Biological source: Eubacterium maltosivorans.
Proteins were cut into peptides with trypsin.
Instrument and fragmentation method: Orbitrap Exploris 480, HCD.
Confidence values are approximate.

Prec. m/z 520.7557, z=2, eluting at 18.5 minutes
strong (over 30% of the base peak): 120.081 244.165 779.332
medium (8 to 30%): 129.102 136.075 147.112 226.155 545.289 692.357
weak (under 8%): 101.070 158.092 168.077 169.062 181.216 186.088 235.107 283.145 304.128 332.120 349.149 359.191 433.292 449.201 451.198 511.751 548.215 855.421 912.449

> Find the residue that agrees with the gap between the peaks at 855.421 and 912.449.
The observed gap, 57.028, agrees with the residue mass of glycine (G), 57.021.

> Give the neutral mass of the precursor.
1039.497 Da, which is the difference m/z − 1.00728 multiplied by 2.

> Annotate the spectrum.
{"147.11": "y1 +K", "244.17": "y2 +P", "359.19": "y3 +D", "545.29": "y5 +SV", "692.36": "y6 +F", "855.42": "y7 +Y", "912.45": "y8 +G", "186.09": "b2 +QG", "349.15": "b3 +Y", "129.10": "y1-H2O", "226.16": "y2-H2O", "168.08": "b2-H2O", "169.06": "b2-NH3", "332.12": "b3-NH3", "779.33": "b7-H2O", "101.07": "a1", "158.09": "a2", "511.75": "precursor-H2O²⁺", "235.11": "internal-FS", "449.20": "internal-FSVD", "120.08": "imm(F)", "136.08": "imm(Y)"}

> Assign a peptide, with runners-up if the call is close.
QGYFSVDPK
Confidence: high, 99%

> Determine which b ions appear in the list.
b2 and b3.

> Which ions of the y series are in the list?
y1, y2, y3, y5, y6, y7 and y8.

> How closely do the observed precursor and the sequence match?
Since the calculated m/z is 520.7560, the error works out to -0.6 ppm.